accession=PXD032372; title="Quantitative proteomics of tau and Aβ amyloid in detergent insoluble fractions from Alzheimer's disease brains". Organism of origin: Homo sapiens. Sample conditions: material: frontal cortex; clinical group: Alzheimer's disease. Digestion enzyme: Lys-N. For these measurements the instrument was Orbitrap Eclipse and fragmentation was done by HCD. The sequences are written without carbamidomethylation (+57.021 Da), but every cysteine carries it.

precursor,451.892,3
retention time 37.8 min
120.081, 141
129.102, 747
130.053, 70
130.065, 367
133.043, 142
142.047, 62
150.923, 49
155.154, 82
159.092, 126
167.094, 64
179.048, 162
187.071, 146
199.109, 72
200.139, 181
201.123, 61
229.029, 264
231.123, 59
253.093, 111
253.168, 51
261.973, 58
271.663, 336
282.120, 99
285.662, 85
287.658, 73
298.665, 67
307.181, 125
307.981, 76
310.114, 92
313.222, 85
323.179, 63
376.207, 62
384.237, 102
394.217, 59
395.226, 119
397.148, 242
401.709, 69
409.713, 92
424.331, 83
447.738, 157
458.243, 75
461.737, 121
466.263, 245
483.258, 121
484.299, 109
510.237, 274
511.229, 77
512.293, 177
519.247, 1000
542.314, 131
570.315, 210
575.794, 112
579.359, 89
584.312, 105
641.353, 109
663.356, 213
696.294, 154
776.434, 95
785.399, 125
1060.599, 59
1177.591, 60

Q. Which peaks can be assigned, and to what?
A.
mz,ion
384.237,b3 +LRN
570.315,b4 +W
285.662,b4^2
641.353,b5 +A
785.399,b7 +SG
461.737,b8^2 +H
519.247,b9^2 +D
575.794,b10^2 +L
187.071,y2-NH3
696.294,y7-NH3
253.168,b2-NH3
282.120,internal SGH
310.114,internal GHD
397.148,internal SGHD
159.092,imm(W)

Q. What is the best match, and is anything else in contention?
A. LRNWASGHDLQG
Assignment confidence: 99%
Runners-up: none found

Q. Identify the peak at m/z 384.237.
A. m/z: 384.237 | Ion: b3 | Description: the first 3 residues (LRN), charge 1+

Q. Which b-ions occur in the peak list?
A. b3, b4, b5, b7, b8, b9 and b10.